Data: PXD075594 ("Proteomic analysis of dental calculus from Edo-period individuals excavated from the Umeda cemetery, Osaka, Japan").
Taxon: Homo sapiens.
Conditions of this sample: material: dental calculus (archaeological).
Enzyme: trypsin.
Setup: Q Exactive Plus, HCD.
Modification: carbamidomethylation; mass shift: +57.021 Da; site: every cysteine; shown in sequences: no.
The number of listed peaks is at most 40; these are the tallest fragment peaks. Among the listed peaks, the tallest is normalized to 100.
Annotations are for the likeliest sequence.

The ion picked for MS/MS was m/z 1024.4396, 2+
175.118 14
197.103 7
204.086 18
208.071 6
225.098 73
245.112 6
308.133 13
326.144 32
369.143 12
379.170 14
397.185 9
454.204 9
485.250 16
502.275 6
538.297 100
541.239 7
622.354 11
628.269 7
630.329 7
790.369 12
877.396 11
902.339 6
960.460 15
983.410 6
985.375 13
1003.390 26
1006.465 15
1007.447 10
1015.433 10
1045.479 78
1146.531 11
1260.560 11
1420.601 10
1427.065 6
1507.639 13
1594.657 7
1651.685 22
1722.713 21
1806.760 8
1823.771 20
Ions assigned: 175.12 [y1], 502.28 [y4], 630.33 [y5], 790.37 [y6], 877.40 [y7], 1045.48 [y9], 1146.53 [y10], 1260.56 [y11], 1420.60 [y12], 1507.64 [y13], 1594.66 [y14], 1651.69 [y15], 1722.71 [y16], 1823.77 [y17], 225.10 [b2], 326.14 [b3], 397.19 [b4], 454.20 [b5], 541.24 [b6], 628.27 [b7], 902.34 [b9], 1003.39 [b10], 485.25 [y4-NH3], 1806.76 [y17-NH3], 308.13 [b3-H2O], 379.17 [b4-H2O], 985.38 [b10-H2O], 197.10 [a2], 1015.43 [p-H2O^2]
Sequence: SHTAGSSCNTPASCQQQAR
Est. probability: 99%
Not ruled out: none found
Chemical formula: C77H126N30O32S2
Error: +2.5 ppm
Matched intensity: 71%
Bonds covered: 14 of 18
Neutral mass: 2046.865 Da
Termini: one end was not made by the enzyme
Order not fixed by the main ion series: S1-H2, P11-A12, Q16-A18